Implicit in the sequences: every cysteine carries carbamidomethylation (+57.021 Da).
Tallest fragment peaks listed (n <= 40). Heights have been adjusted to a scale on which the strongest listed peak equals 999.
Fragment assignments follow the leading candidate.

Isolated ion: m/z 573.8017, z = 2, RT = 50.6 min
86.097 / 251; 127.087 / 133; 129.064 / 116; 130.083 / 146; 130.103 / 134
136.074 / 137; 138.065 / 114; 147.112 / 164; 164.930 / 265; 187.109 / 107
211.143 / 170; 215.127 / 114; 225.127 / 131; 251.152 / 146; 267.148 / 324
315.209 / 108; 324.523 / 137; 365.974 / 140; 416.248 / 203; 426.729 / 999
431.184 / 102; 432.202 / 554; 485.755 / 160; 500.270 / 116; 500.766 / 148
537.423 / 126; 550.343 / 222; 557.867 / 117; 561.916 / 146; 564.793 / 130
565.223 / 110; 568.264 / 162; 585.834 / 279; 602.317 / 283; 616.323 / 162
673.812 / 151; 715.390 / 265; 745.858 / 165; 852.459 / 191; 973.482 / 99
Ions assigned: 147.112 (y1), 315.209 (y3), 416.248 (y4), 602.317 (y6), 715.390 (y7), 852.459 (y8), 426.729 (y8++), 500.270 (y9++), 432.202 (b3), 616.323 (b5), 267.148 (a2), 564.793 (precursor-H2O++), 251.152 (int. HL), 86.097 (L/I immonium)
Possible peptides:
- FFHLADTPAK [99%]
Error: +1.7 ppm | Bond coverage: 8 of 9 | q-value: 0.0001 | Protein match: Methyltransferase domain-containing protein (C439_06805, M0J3F6) | Residues: 123-132 | Organism: Haloferax mediterranei | Observed mass: 1145.589 Da | Order not fixed by the main ion series: P8-A9

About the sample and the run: Taxon: Haloferax mediterranei ATCC 33500. Sample conditions: strain: R-4 (ATCC 33500); material: membrane fraction (detergent micelles); genotype: wild type; treatment: anaerobic with 50 mM nitrate (denitrifying); time: 6 days anaerobic incubation; medium: 20% salt water with 0.5% yeast extract; extract: Triton X-100 solubilised membrane proteins; method: reversed-phase peptide LC, positive ESI QTOF, Auto MS/MS. The digestion used trypsin. Fragmentation | CID.